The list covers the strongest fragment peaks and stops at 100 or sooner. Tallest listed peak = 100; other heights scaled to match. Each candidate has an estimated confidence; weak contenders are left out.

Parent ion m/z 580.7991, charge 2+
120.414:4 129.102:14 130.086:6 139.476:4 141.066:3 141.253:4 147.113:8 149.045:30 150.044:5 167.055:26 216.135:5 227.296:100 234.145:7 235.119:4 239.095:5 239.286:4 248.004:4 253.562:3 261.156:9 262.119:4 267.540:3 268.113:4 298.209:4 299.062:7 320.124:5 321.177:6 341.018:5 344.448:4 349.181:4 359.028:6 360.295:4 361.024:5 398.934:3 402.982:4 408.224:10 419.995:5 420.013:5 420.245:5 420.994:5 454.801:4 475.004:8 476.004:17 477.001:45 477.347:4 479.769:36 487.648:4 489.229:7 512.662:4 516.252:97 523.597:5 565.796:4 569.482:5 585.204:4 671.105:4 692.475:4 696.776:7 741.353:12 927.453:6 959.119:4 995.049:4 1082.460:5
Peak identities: y1 = 147.113, y2 = 234.145, y3 = 321.177, y4 = 420.245, y9++ = 479.769, b7 = 741.353, b9 = 927.453, y1-H2O = 129.102, y1-NH3 = 130.086, y2-H2O = 216.135
Possible identities:
1) SDLRPGDVSSK 0.90
Modifications: none
Backbone bonds with an ion: 5 of 10
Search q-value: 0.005
Protein match: Caldesmon (CALD1, Q05682)
Location: 765-775
Species: Homo sapiens
Precursor neutral mass: 1159.584 Da
Residues the ladder does not order: S1-D2, L3-D7

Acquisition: Biological source: Homo sapiens. The peptides result from digestion with trypsin. MS instrument: Orbitrap Exploris 480 | fragmentation: HCD.